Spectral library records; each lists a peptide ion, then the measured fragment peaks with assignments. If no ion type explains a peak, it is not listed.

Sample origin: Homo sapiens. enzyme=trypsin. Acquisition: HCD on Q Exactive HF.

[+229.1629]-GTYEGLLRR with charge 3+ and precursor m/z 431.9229
pk 102.056 53 imm. E
pk 112.088 30 imm. R-NH3
pk 136.076 93 imm. Y
pk 175.120 100 y1
pk 230.171 52 whole tag
pk 307.709 84 y5 2+
pk 360.246 18 a2
pk 388.241 71 b2
pk 427.279 40 y3-NH3
pk 523.308 18 a3
pk 551.304 60 b3
pk 597.385 51 y5-NH3
pk 680.347 29 b4
pk 737.369 36 b5
Match confidence: 99%

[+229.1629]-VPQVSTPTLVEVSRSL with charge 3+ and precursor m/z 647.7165
pk 101.072 13 imm. Q
pk 201.124 13 y2-H2O
pk 219.135 16 y2
pk 230.172 53 whole tag
pk 301.245 15 a1
pk 329.240 100 b1
pk 502.297 12 y9 2+
pk 554.354 78 b3
pk 561.337 24 y5
pk 653.420 19 b4
pk 690.379 43 y6
pk 740.453 20 b5
pk 789.450 45 y7
pk 841.502 31 b6
pk 902.537 13 y8
pk 1003.587 19 y9
pk 1100.634 35 y10
Match confidence: 99%

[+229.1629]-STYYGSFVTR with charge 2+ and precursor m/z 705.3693
pk 112.087 10 imm. R-NH3
pk 120.081 15 imm. F
pk 136.076 8 imm. Y
pk 158.093 7 y1-NH3
pk 175.120 27 y1
pk 230.171 100 whole tag
pk 259.141 9 y2-NH3
pk 276.168 4 y2
pk 317.203 11 b1
pk 358.211 6 y3-NH3
pk 418.251 12 b2
pk 581.315 10 b3
pk 744.374 6 b4
pk 801.397 7 b5
pk 870.424 9 b6-H2O
pk 888.432 15 b6
pk 1035.504 11 b7
pk 1093.531 6 y9
pk 1134.565 6 b8
Match confidence: 99%

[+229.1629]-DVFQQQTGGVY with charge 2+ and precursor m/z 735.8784
pk 101.072 33 imm. Q
pk 120.081 22 imm. F
pk 136.076 12 imm. Y
pk 157.098 6 int GV
pk 159.077 10 int TG
pk 182.082 26 y1
pk 212.104 10 int QT-H2O
pk 214.119 7 int GGV
pk 216.099 24 int TGG
pk 230.114 8 int QT
pk 230.171 20 whole tag
pk 257.125 16 int QQ
pk 276.136 5 int FQ
pk 281.150 10 y2
pk 315.167 6 int TGGV
pk 344.157 5 int QTGG
pk 345.199 23 b1
pk 416.272 12 a2
pk 444.267 67 b2
pk 563.344 9 a3
pk 591.336 94 b3
pk 691.399 17 a4
pk 719.395 100 b4
pk 819.462 10 a5
pk 830.428 5 b5-NH3
pk 847.454 67 b5
pk 947.514 7 a6
pk 958.485 5 b6-NH3
pk 975.512 27 b6
pk 1076.555 4 b7
pk 1133.579 6 b8
pk 1190.606 19 b9
Match confidence: 99%